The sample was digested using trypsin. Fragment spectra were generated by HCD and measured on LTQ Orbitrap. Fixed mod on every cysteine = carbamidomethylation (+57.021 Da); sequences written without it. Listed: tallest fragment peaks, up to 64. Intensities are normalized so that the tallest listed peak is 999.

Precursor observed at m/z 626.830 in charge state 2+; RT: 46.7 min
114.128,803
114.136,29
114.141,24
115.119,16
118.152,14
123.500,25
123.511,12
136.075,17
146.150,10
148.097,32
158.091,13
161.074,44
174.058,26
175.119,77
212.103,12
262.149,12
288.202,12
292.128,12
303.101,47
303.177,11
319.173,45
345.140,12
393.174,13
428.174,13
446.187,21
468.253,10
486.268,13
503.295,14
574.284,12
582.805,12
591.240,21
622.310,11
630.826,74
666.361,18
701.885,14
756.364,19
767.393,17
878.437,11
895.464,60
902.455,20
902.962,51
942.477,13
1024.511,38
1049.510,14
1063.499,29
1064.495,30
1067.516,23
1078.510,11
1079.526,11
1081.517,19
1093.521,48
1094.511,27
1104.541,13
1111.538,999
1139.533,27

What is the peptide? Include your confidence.
(me2)-ISEQTYQLSR
Confidence: probable
Could also be: none in contention

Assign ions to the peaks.
y1 175.12, y2 262.15, y4 503.30, y5 666.36, y6 767.39, y7 895.46, y8 1024.51, y9 1111.54, b7 878.44, y1-NH3 158.09, y4-NH3 486.27, y9-H2O 1093.52, y9-NH3 1094.51, b4-H2O 468.25, a1 114.13, int(YQ) 292.13, int(SEQ) 345.14, int(QTY) 393.17, int(SEQT) 446.19, Y immonium 136.08

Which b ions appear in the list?
b7.

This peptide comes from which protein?
Syntaxin-binding protein 1 (Stxbp1, O08599), residues 468 to 477.